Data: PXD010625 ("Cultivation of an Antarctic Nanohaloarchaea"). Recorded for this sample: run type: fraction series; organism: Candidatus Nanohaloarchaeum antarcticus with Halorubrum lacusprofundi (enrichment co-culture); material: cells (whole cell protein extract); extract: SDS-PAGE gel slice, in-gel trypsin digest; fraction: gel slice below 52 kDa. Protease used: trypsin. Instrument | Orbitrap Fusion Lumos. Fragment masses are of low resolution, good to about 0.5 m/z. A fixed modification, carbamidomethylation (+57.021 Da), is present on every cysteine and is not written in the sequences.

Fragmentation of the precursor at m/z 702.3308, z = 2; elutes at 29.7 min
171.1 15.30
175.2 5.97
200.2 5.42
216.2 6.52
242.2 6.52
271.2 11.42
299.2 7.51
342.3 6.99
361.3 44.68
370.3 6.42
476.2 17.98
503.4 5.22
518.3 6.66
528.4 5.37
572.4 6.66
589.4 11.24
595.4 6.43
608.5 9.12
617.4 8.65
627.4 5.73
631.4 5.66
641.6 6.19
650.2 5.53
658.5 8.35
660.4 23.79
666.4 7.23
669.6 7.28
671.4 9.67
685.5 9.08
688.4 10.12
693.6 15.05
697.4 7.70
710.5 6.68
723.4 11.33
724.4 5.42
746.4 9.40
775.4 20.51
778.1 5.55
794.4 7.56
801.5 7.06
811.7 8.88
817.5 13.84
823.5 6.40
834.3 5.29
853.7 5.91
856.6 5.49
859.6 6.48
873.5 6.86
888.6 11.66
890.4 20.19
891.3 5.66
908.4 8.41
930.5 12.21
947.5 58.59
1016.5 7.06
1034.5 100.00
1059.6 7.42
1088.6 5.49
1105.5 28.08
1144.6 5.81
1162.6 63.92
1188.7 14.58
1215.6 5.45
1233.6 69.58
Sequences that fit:
1. AVAGASGDDAIDWR [0.99]
Calculated mass: 1402.6477 Da
Precursor mass error: -0.5 ppm
Bond coverage: 12 of 13
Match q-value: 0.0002
Residues whose order the peaks leave open: A1-V2
Interpreted peaks: {"1034.5": "y9", "1233.6": "y12", "1162.6": "y11", "947.5": "y8", "361.3": "y2", "1105.5": "y10", "660.4": "y5", "775.4": "y6", "890.4": "y7", "476.2": "y3", "171.1": "b2", "693.6": "precursor-H2O^2+", "930.5": "y8-NH3", "271.2": "a4", "589.4": "y4", "608.5": "y12-H2O^2+", "617.4": "y12^2+", "299.2": "b4", "1016.5": "y9-H2O", "342.3": "a5", "873.5": "y7-NH3", "242.2": "b3", "370.3": "b5", "175.2": "y1", "1144.6": "y11-H2O", "891.3": "y7 iso1", "1088.6": "y10-NH3", "1215.6": "y12-H2O"}